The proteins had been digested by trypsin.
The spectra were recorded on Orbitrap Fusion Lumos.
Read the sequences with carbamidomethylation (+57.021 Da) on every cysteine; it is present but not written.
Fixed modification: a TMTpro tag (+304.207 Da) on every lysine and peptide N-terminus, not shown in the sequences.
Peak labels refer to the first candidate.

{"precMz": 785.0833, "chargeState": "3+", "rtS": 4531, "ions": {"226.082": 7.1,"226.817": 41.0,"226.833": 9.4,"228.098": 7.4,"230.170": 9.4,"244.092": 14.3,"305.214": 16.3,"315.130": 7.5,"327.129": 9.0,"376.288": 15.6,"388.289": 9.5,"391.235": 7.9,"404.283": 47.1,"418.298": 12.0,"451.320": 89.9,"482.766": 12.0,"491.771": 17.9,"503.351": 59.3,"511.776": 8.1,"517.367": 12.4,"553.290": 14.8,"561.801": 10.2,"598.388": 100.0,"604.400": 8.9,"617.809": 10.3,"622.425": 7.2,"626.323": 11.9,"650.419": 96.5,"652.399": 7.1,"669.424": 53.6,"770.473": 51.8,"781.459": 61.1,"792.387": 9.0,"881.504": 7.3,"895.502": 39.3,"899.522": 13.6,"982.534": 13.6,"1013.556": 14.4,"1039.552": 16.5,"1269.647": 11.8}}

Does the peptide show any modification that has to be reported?
No reportable modification.

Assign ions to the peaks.
int NE-H2O = 226.082, int NE = 244.092, whole tag = 305.214, int EAN = 315.130, a1 = 376.288, b1 = 404.283, y1 = 451.320, b2 = 503.351, y2 = 598.388, a3 = 622.425, b3 = 650.419, y3-NH3 = 652.399, y3 = 669.424, y4 = 770.473, b4 = 781.459, y5-H2O = 881.504, b5 = 895.502, y5 = 899.522, b6 = 982.534, y6 = 1013.556, b7 = 1039.552, b9 = 1269.647

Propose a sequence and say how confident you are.
VVFMNSGTEANETAFK (prob. 99%)

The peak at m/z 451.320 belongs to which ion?
m/z 451.320 is identified as y1, representing the last residue (K), charge 1+.

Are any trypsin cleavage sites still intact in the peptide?
No, none.